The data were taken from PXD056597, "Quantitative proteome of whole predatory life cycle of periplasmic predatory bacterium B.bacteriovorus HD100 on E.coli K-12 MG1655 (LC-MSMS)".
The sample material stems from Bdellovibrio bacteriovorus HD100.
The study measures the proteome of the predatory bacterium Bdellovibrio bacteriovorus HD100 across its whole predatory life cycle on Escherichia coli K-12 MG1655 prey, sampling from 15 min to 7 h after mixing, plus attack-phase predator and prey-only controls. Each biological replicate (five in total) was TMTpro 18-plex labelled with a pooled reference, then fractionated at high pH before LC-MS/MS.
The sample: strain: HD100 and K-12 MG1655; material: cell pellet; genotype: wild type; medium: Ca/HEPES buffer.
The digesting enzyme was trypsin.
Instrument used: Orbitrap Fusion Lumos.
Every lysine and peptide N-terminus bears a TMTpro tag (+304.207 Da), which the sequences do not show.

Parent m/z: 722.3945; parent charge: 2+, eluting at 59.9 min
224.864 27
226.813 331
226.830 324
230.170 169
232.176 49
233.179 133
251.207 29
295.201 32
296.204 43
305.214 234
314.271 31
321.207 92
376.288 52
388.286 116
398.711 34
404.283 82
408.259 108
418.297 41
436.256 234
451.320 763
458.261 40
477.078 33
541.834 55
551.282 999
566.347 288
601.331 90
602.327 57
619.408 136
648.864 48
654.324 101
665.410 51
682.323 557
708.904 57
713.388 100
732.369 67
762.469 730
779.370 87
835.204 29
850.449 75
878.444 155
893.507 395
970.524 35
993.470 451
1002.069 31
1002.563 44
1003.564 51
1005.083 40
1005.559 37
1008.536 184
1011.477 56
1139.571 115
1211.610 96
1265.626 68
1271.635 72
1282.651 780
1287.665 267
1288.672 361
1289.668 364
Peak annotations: 451.320 (y1 +K) | 566.347 (y2 +D) | 665.410 (y3 +V) | 762.469 (y4 +P) | 893.507 (y5 +M) | 1008.536 (y6 +D) | 436.256 (b1 +M) | 551.282 (b2 +D) | 682.323 (b3 +M) | 779.370 (b4 +P) | 878.444 (b5 +V) | 993.470 (b6 +D) | 408.259 (a1) | 654.324 (a3) | 850.449 (a5) | 713.388 (precursor-H2O++) | 305.214 (intact tag)
Best hit: MDMPVDK - 0.99
Elemental formula: C50[13C]14H108N10[15N]4O18S2
Calculated monoisotopic mass: 1442.7759 Da
Precursor error: -1.0 ppm
Share of listed intensity explained: 54%
Source protein: RNA polymerase sigma factor SigA (rpoD, Q6MR57)
Residues: 483-489
Species: Bdellovibrio bacteriovorus
Residues the ladder does not order: none